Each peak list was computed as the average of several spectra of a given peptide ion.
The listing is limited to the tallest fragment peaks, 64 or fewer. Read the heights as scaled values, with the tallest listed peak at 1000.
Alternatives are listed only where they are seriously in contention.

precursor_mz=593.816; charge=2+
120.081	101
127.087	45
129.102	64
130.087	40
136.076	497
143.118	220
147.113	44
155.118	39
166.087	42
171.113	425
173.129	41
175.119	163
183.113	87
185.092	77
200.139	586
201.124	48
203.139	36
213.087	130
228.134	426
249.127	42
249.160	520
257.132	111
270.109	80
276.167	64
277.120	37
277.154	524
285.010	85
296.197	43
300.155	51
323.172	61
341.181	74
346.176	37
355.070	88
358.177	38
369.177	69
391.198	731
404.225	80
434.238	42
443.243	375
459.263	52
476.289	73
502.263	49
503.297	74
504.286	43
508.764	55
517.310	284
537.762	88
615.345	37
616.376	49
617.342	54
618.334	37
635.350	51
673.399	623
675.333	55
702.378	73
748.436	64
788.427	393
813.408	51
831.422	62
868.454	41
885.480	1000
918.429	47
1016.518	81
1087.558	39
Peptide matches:
1. VAMPDGVLQTR (99%)
Modifications: none
Elemental formula: C50H87N15O16S
Organism: Escherichia coli
Order not shown by the fragments: none
Peak annotations: 143.118 -> a2, 171.113 -> b2, 175.119 -> y1, 185.092 -> int(PD-CO), 213.087 -> int(PD), 270.109 -> int(PDG), 276.167 -> y2, 369.177 -> int(PDGV), 404.225 -> y3, 434.238 -> y8-H2O++, 443.243 -> y8++, 508.764 -> y9++, 517.310 -> y4, 616.376 -> y5, 673.399 -> y6, 788.427 -> y7, 868.454 -> y8-NH3, 885.480 -> y8, 1016.518 -> y9, 1087.558 -> y10

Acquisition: The sample material stems from Escherichia coli. Fragmentation | HCD.